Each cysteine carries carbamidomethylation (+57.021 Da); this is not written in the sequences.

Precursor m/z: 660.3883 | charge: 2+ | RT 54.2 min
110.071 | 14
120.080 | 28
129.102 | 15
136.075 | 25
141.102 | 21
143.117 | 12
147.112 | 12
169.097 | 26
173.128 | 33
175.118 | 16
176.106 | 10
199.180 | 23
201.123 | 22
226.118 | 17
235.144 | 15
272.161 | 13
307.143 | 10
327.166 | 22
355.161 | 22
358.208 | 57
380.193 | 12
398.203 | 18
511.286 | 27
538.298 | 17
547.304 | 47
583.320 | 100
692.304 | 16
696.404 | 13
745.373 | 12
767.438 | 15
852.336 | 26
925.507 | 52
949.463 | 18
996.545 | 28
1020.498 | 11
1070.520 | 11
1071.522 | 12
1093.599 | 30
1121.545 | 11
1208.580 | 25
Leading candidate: LLPAGTAIPQPNK - 99%
Bonds covered: 8 of 12 | From protein: non-specific serine/threonine protein kinase (TGME49_289050, S8EWT9) | Position in protein: 2166-2178 | Neutral mass: 1318.762 Da
Peak identities: 583.32 = y5 | 358.21 = y3 | 925.51 = y9 | 547.30 = y11++ | 1093.60 = y11 | 996.55 = y10 | 511.29 = internal PAGTAI | 169.10 = internal PA | 199.18 = a2 | 327.17 = internal PAGT | 141.10 = internal PA-CO | 398.20 = internal PAGTA | 226.12 = internal PQ | 538.30 = y11-H2O++ | 129.10 = y1-H2O | 767.44 = y7 | 696.40 = y6 | 147.11 = y1

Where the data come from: Sample origin: Toxoplasma gondii ME49. The sample: strain: ME49; extract: in-gel tryptic digest. Proteins were digested with trypsin. Measurements were performed with Orbitrap Eclipse as the instrument.